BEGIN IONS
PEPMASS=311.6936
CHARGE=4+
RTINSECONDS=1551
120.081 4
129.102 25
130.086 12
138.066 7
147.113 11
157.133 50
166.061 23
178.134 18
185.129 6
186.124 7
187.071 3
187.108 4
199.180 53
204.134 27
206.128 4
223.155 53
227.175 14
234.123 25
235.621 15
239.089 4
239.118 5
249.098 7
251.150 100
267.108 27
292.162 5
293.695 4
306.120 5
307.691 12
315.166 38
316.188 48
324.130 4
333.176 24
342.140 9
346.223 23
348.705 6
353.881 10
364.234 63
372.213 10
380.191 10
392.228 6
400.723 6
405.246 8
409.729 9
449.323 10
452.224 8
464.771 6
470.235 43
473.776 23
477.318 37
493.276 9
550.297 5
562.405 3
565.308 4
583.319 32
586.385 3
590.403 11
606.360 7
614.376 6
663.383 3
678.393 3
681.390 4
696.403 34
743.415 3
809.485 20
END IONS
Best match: ALLHLLLHEGK
Confidence in the match: secure
Modifications: none | Share of listed intensity explained: 79% | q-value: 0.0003 | Precursor neutral mass: 1242.745 Da | Cleavage: one end was not made by the enzyme
Assigned peaks:
- 129.102: y1-H2O
- 130.086: y1-NH3
- 147.113: y1
- 157.133: a2
- 185.129: b2
- 186.124: y2-H2O
- 187.071: internal-EG
- 187.108: y2-NH3
- 199.180: internal-LL-CO
- 204.134: y2
- 223.155: internal-LH-CO
- 227.175: internal-LL
- 235.621: y4++
- 249.098: internal-HE-H2O
- 251.150: internal-LH
- 267.108: internal-HE
- 292.162: y5++
- 306.120: internal-HEG-H2O
- 315.166: y3-H2O
- 316.188: y8+++
- 324.130: internal-HEG
- 333.176: y3
- 348.705: y6++
- 353.881: y9+++
- 364.234: internal-LLH
- 380.191: internal-LHE
- 405.246: y7++
- 452.224: y4-H2O
- 464.771: y8-H2O++
- 470.235: y4
- 473.776: y8++
- 477.318: internal-LLHL
- 493.276: internal-LLHE
- 565.308: y5-H2O
- 583.319: y5
- 678.393: y6-H2O
- 696.403: y6
- 809.485: y7

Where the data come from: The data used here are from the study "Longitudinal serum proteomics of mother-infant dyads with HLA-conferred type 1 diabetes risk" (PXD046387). Derived from Homo sapiens. Conditions of this sample: material: cord blood serum; clinical group: HLA-conferred type 1 diabetes risk; time: birth. The proteins had been digested by trypsin. The instrument was Q Exactive HF, and the fragmentation method was HCD.